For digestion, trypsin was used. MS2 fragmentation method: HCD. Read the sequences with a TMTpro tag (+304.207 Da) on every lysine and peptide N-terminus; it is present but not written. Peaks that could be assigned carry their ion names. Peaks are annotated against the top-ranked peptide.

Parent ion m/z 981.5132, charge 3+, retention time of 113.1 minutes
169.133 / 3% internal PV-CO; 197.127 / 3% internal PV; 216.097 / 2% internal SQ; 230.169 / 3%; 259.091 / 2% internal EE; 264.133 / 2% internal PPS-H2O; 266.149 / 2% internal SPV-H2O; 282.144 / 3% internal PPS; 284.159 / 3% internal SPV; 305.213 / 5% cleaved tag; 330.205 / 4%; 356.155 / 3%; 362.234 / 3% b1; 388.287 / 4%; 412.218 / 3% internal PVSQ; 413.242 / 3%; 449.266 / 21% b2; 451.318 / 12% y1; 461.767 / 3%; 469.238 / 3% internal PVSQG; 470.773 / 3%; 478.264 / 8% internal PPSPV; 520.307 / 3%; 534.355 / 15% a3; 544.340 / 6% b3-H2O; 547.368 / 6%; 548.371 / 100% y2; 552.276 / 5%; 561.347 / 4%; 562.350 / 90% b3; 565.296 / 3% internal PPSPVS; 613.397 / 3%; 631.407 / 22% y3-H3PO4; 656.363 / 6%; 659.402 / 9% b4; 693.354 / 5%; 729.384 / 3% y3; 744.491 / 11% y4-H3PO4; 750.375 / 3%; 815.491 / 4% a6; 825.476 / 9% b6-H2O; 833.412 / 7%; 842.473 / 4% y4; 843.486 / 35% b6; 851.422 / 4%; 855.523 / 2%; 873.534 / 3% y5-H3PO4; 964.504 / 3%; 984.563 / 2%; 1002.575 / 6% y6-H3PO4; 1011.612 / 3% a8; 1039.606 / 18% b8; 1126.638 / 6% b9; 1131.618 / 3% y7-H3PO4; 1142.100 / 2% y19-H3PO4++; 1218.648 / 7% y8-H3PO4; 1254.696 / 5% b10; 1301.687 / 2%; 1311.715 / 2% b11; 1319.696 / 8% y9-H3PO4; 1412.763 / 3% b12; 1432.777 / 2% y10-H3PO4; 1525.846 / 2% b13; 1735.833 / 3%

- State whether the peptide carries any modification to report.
  Yes, as follows: phosphorylation on T20.

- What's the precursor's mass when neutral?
  The expression (m/z − 1.00728) × 3 evaluates to 2941.518 Da.

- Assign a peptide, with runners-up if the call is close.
  GSLPPSPVSQGTLTSEEELT(+79.97)PK (confident, 99%)

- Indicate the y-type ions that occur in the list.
  y1, y2, y3 and y4.